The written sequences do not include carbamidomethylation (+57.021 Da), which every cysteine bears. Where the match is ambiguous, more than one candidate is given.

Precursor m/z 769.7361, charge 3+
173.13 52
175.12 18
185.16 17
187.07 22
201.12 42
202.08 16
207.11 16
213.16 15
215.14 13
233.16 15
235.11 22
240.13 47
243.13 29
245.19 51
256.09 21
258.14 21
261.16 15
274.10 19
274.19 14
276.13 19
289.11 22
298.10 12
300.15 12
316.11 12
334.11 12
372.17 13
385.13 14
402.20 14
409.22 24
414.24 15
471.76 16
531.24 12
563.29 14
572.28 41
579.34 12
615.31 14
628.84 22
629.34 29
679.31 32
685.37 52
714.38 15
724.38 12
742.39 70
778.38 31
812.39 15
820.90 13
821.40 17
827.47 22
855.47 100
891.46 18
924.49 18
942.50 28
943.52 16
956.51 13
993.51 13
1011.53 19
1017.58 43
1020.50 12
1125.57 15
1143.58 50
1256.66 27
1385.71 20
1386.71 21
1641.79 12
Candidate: TVAHYLGISSNLEGESFLGSIL (high)
Error: +3.1 ppm; Matched intensity: 74%; Bond coverage: 11 of 21; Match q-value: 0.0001; Residues whose order the peaks leave open: T1-V2, A3-H4, S10-N11, G14-S20
Ions assigned: 173.13: a2; 187.07: int EG; 201.12: b2; 202.08: int SN; 207.11: int SF-CO; 215.14: int LE-CO; 233.16: int FL-CO; 235.11: int SF; 240.13: int GIS-H2O; 243.13: int LE; 245.19: y2; 256.09: int GES-H2O; 258.14: int GIS; 261.16: int FL; 274.10: int GES; 289.11: int SSN; 298.10: int EGE-H2O; 300.15: int LEG; 316.11: int EGE; 372.17: int AHY; 402.20: int ISSN; 409.22: b4; 471.76: b9++; 563.29: b11-H2O++; 572.28: b5; 628.84: b12++; 629.34: b12++ M+1; 685.37: b6; 724.38: b7-H2O; 742.39: b7; 820.90: b16-H2O++; 821.40: b16-NH3++; 855.47: b8; 924.49: b9-H2O; 942.50: b9; 1011.53: b10-H2O; 1125.57: b11-H2O; 1143.58: b11; 1256.66: b12; 1385.71: b13; 1386.71: b13 M+1; 1641.79: b16-NH3

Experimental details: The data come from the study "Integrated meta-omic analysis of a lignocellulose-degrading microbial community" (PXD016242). Recorded for this sample: organism: SEM1b microbial consortium (Ruminiclostridium thermocellum, Coprothermobacter proteolyticus, Methanothermobacter thermautotrophicus and others); material: cells from culture; medium: spruce cellulose medium; time: 23 h. The protease used was trypsin. Note that the data were acquired on Q Exactive with HCD fragmentation.